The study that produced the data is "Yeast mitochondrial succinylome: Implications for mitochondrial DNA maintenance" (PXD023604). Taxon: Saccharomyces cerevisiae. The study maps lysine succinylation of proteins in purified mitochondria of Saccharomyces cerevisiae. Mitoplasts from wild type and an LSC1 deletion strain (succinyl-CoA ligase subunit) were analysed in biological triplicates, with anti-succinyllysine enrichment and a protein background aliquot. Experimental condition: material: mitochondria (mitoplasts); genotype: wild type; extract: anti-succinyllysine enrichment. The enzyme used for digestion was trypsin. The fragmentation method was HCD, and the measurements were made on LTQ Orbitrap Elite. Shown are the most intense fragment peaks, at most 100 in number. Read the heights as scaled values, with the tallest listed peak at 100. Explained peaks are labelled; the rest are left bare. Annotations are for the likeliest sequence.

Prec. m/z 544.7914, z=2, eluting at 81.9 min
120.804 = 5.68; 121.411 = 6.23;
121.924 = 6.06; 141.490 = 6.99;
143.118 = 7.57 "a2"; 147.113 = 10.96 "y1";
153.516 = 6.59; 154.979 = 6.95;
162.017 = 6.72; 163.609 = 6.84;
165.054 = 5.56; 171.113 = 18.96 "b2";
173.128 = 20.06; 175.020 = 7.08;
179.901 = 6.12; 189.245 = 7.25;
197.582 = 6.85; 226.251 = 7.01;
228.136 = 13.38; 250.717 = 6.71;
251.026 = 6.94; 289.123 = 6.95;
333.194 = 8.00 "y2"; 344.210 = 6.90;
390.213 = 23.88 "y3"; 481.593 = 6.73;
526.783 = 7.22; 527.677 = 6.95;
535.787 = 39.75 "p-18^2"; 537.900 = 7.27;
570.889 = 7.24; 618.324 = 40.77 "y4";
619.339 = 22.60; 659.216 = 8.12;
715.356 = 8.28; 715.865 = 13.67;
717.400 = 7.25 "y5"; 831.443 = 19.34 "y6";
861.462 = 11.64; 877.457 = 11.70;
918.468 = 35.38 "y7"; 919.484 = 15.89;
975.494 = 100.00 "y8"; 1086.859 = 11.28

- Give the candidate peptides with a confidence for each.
  * LGSNVK(succ)GWK - 0.99

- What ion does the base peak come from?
  Ion y8 is the peak at m/z 975.494: the last 8 residues (GSNVKGWK), charge 1+.

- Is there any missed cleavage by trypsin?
  Count: 0.

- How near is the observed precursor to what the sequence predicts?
  We calculate m/z 544.7904, so the error is +1.9 ppm.